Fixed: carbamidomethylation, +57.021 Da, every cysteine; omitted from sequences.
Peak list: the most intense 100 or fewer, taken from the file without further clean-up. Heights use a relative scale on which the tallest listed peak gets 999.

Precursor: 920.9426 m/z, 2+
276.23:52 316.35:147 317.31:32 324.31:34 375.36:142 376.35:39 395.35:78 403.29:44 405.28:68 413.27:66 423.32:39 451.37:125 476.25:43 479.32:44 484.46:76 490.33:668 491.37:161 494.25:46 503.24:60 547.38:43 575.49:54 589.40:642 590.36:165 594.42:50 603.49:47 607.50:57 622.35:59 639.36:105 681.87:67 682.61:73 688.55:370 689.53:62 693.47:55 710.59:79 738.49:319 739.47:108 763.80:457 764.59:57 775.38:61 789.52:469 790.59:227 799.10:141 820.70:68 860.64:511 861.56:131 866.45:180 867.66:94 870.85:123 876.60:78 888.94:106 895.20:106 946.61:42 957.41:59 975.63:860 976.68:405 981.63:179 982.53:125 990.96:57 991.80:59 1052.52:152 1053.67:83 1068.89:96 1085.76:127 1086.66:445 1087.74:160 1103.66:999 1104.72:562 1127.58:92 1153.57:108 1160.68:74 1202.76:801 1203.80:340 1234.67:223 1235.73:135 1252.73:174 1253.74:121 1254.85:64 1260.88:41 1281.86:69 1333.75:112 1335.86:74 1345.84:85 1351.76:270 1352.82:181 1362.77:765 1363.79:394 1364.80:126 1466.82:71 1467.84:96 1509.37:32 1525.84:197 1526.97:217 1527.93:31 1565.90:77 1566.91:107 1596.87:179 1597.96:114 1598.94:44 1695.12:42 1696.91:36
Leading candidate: MLAYCVQDATVVDVEK
Est. probability: 99%
Mods: only the fixed ones
Formula: C79H129N19O27S2
Intensity explained: 83%
Backbone bonds with an ion: 13 of 15
Precursor neutral mass: 1839.871 Da
Order taken from the database: M1-L2, E15-K16
Ions assigned:
276.23,y2
316.35,b3
375.36,y3
376.35,y3+i
451.37,a4
479.32,b4
490.33,y4
491.37,y4+i
589.40,y5
590.36,y5+i
622.35,b5-NH3
639.36,b5
681.87,y12^2
688.55,y6
689.53,y6+i
710.59,a6
738.49,b6
739.47,b6+i
763.80,y13^2
789.52,y7
790.59,y7+i
799.10,y14^2
860.64,y8
861.56,y8+i
866.45,b7
975.63,y9
976.68,y9+i
981.63,b8
982.53,b8+i
1052.52,b9
1053.67,b9+i
1085.76,y10-H2O
1086.66,y10-NH3
1087.74,y10-NH3+i
1103.66,y10
1104.72,y10+i
1153.57,b10
1202.76,y11
1203.80,y11+i
1234.67,b11-H2O
1235.73,b11-H2O+i
1252.73,b11
1253.74,b11+i
1333.75,b12-H2O
1345.84,y12-NH3
1351.76,b12
1352.82,b12+i
1362.77,y12
1363.79,y12+i
1466.82,b13
1525.84,y13
1526.97,y13+i
1565.90,b14
1596.87,y14
1597.96,y14+i

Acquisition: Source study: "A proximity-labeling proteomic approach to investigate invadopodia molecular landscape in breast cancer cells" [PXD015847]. The sample material stems from Homo sapiens. Experimental condition: strain: MDA-MB-231; material: cells; extract: avidin pulldown of biotinylated proteins. Enzyme: trypsin. The instrument used was LTQ Orbitrap Velos. Fragment tolerance: 0.5 m/z.